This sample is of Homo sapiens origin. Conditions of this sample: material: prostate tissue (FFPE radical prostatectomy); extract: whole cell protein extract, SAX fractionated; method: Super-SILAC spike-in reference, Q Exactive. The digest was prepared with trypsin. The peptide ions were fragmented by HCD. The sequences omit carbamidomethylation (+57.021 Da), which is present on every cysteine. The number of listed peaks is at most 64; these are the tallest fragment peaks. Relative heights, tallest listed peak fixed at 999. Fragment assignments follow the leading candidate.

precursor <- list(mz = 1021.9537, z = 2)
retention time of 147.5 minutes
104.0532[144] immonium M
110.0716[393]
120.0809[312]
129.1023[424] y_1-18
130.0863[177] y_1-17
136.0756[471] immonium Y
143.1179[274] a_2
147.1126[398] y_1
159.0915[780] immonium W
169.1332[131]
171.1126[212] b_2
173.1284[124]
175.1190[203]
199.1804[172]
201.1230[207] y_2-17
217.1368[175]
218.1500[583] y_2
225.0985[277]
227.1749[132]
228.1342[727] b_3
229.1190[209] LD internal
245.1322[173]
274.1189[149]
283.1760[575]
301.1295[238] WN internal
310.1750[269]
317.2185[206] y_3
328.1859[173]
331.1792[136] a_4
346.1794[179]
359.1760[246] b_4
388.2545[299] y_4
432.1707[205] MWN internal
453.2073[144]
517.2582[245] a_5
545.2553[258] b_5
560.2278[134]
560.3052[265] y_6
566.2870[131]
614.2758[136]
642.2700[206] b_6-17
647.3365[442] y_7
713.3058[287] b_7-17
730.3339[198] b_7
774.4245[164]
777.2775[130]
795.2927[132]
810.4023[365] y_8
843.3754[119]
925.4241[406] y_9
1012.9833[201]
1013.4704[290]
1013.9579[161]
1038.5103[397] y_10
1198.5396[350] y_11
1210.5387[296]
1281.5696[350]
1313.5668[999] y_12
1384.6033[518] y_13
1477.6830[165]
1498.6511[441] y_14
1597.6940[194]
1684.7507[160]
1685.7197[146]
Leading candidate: GIGMWNAN(deam)CLDYSGDAVAK, almost certain
Calculated mass: 2041.8874 Da
Precursor error: +2.7 ppm
Matched intensity: 64%
Bonds covered: 16 of 18
Organism: Homo sapiens
Measured neutral mass: 2041.893 Da
Order not fixed by the main ion series: G1-I2, G14-D15